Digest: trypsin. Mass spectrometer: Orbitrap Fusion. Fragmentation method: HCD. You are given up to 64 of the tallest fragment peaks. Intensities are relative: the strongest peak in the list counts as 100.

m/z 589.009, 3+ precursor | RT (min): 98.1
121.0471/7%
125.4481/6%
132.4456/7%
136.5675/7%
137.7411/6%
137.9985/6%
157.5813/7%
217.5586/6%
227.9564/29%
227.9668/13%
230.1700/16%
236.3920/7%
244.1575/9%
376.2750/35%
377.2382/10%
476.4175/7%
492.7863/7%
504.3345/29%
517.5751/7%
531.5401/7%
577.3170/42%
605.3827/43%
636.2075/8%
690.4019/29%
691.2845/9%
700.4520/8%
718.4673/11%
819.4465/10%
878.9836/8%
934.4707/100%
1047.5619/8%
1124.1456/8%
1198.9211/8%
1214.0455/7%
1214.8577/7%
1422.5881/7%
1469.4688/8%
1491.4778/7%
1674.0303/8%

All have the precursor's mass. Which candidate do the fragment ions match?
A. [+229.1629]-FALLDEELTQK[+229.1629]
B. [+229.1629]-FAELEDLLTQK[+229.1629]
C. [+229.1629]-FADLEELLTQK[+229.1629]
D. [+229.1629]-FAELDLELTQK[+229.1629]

B = [+229.1629]-FAELEDLLTQK[+229.1629]. Totals of matched b and y ions: 6 for A, 10 for B, 7 for C and 8 for D.

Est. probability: 99%
Peaks accounted for: 934.4707 -> b6; 605.3827 -> y3; 577.3170 -> b3; 376.2750 -> y1; 504.3345 -> y2; 690.4019 -> b4; 230.1700 -> whole tag; 718.4673 -> y4; 377.2382 -> b1; 819.4465 -> b5; 244.1575 -> y2-17^2; 700.4520 -> y4-18; 1047.5619 -> b7